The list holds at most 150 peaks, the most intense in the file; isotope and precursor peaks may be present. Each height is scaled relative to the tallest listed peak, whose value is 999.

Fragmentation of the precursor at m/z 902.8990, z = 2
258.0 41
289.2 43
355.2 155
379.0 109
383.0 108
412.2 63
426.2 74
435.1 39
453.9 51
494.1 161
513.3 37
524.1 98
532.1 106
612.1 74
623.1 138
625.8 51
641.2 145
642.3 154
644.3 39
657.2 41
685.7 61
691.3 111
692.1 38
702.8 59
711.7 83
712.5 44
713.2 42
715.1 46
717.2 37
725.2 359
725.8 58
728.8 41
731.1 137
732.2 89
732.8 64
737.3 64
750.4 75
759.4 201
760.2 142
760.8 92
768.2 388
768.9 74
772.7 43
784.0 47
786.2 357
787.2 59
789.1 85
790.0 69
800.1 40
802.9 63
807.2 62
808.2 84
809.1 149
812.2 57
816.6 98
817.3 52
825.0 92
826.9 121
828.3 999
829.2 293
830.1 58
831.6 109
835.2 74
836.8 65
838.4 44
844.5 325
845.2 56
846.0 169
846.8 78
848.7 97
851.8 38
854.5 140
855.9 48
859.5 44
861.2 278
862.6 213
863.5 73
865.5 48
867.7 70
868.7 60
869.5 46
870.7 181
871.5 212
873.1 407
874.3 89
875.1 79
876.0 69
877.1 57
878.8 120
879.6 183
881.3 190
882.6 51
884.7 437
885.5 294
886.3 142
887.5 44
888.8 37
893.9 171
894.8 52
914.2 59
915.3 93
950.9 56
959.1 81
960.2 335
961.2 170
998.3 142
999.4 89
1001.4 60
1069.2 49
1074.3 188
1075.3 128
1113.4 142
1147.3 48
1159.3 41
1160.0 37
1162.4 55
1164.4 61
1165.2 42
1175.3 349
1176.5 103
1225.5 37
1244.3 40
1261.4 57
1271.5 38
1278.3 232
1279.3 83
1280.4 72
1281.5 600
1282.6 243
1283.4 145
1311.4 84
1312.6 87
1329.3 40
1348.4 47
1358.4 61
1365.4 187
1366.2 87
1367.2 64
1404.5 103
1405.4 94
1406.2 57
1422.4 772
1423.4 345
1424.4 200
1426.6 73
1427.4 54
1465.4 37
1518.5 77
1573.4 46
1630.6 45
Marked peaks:
379.0: y3
494.1: y4
623.1: y5
786.2: y6
873.1: y7
960.2: y8
1074.3: y9
1175.3: y10
1278.3: y11
1365.4: y12
1422.4: y13
711.7: y13++
768.2: y14++
825.0: y15++
383.0: b4
731.1: b8
845.2: b9
1311.4: b13
1426.6: b14
1261.4: y11-NH3
1348.4: y12-NH3
1518.5: y14-NH3
612.1: b7-H2O
713.2: b8-H2O
828.3: b9-NH3
914.2: b10-H2O
915.3: b10-NH3
1001.4: b11-H2O
1164.4: b12-H2O
355.2: a4
412.2: a5
893.9: precursor-H2O++
787.2: y6 isotope
829.2: b9-NH3 isotope
874.3: y7 isotope
961.2: y8 isotope
1075.3: y9 isotope
1165.2: b12-H2O isotope
1176.5: y10 isotope
1279.3: y11 isotope
1366.2: y12 isotope
1423.4: y13 isotope
Top candidate: VGLIGSCTNSSYEDM[Oxidation]GR - 0.99
Bond coverage: 13 of 16
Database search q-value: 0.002
Observed mass: 1803.783 Da
Order not shown by the fragments: V1-G2, M15-R17

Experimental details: Protease: trypsin. The fragmentation method was CID. The fragment scans are low resolution (about ±0.5 m/z).